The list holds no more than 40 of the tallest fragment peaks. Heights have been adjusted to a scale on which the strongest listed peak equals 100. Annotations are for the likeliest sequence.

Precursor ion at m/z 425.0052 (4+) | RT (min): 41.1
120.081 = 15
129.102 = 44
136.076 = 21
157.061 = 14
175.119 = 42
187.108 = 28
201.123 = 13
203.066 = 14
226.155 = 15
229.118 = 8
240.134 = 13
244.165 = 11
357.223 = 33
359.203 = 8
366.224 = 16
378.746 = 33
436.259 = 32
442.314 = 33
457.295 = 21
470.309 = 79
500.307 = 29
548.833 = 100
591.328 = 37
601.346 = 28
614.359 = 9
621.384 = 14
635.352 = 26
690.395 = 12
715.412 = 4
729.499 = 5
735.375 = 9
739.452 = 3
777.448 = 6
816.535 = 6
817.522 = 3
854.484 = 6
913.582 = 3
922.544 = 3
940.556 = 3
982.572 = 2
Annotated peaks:
mz,ion
175.119,y1
378.746,y6++
436.259,y7++
500.307,y8++
548.833,y9++
366.224,y9+++
614.359,y10++
357.223,b3
470.309,b4
601.346,b5
739.452,y6-NH3
854.484,y7-NH3
982.572,y8-NH3
120.081,b2-NH3++
442.314,a4
201.123,int VT
226.155,int PK
229.118,int DI
Ranking:
- RVTIMPKDIQLARR	very high, 99%
Modified residues: none | Chemical formula: C73H133N25O19S | Calculated mass: 1695.9930 Da | Precursor error: -0.8 ppm | Explained intensity: 62% | Bonds covered: 7 of 13 | Precursor neutral mass: 1695.992 Da

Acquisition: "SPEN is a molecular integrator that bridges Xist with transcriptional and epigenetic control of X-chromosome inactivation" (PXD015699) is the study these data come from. Origin (species): Mus musculus. enzyme=trypsin. Instrument and fragmentation method: Q Exactive HF-X, HCD.